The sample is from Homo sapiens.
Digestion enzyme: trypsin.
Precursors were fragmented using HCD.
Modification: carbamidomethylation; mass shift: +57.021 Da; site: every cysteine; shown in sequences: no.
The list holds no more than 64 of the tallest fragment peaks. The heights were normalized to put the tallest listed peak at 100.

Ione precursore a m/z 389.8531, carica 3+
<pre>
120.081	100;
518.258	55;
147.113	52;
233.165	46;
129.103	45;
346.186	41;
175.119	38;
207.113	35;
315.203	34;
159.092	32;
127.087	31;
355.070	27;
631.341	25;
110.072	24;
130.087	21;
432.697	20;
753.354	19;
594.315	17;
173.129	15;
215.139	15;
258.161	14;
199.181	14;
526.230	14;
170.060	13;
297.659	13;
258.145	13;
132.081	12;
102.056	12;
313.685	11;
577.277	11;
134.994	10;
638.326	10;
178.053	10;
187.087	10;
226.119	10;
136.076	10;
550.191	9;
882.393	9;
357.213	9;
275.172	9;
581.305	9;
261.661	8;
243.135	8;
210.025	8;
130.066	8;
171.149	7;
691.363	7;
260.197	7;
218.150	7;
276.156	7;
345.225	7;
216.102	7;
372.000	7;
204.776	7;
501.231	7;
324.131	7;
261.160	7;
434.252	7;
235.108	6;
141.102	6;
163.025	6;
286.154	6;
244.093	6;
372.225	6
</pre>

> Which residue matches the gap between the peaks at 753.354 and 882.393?
Gap of 129.039 observed, consistent with residue mass 129.043 for glutamate (E).

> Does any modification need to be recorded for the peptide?
No, there is none to report.

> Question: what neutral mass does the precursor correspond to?
1166.537 Da. Working: subtract the proton mass 1.00728 from the m/z, then multiply by 3.

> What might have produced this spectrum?
VWEDGEHPAK
Probability correct: 98%

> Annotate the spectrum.
Imm-E at 102.06 | Imm-H at 110.07 | y1-H2O at 129.10 | y1-NH3 at 130.09 | y1 at 147.11 | Imm-W at 159.09 | y2 at 218.15 | a2 at 258.16 | b2 at 286.15 | y3 at 315.20 | internal GEH at 324.13 | y8-H2O++ at 432.70 | y4-H2O at 434.25 | y9-NH3++ at 526.23 | y5 at 581.31 | y6 at 638.33 | y7 at 753.35 | y8 at 882.39

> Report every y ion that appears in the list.
y1, y2, y3, y5, y6, y7 and y8.

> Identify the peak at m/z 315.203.
The signal at m/z 315.203 is annotated y3: the last 3 residues (PAK), charge 1+.